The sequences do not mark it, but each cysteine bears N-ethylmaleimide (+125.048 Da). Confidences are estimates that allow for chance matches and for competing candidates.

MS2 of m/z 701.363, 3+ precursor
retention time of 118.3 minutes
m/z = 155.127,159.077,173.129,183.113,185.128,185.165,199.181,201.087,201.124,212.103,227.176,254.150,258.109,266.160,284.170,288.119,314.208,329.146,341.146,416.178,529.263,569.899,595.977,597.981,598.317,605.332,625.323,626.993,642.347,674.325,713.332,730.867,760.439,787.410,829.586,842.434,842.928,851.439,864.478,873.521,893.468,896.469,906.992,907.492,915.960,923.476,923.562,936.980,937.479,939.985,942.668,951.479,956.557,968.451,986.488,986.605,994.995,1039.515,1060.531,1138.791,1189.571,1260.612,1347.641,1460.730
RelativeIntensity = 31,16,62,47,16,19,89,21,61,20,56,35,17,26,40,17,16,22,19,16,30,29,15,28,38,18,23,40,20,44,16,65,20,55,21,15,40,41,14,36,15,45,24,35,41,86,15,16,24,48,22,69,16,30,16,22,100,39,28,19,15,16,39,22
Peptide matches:
- ISAEQLLSAEHPLWQDEK[+8.0142], probability 0.99
Modified residues: a heavy SILAC label on K18
Chemical formula: C87[13C]6H144N22[15N]2O31
Theoretical neutral mass: 2101.0571 Da
Explained intensity: 68%
Source protein: type I protein arginine methyltransferase (Art3, Q9VFB3)
Protein positions: 103-120
Taxon: Drosophila melanogaster
Fragment matches: 995.00 [y17²⁺] | 199.18 [internal LL-CO] | 923.48 [y7] | 951.48 [y16²⁺] | 730.87 [y12²⁺] | 173.13 [a2] | 201.12 [b2] | 227.18 [internal LL] | 787.41 [y13²⁺] | 183.11 [b2-H2O] | 896.47 [b9-NH3] | 674.33 [y11²⁺] | 851.44 [y14²⁺] | 915.96 [y15²⁺] | 284.17 [y2] | 842.93 [y14-NH3²⁺] | 1347.64 [y11] | 254.15 [b3-H2O] | 155.13 [y1] | 529.26 [b5] | 1060.53 [y8] | 266.16 [y2-H2O] | 625.32 [b6-NH3] | 1460.73 [y12] | 329.15 [internal AEQ] | 201.09 [internal AE] | 642.35 [b6] | 288.12 [internal SAE] | 258.11 [internal EQ] | 986.49 [y17-NH3²⁺] | 713.33 [y5] | 159.08 [internal SA] | 416.18 [internal SAEQ] | 314.21 [internal LLS] | 1260.61 [y10] | 1189.57 [y9] | 842.43 [y14-H2O²⁺]

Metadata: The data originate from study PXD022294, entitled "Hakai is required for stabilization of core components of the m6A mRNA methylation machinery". The specimen is from Drosophila melanogaster. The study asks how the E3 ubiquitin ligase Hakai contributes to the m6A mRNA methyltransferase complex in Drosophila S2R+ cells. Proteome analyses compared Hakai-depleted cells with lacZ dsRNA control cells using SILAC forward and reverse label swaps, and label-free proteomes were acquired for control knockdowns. Conditions of this sample: strain: S2R+; material: cells; silac mix: Hakai knockdown (heavy) vs lacZ control knockdown (light), forward. Digested with trypsin. For these measurements the instrument was Q Exactive Plus and fragmentation was done by HCD.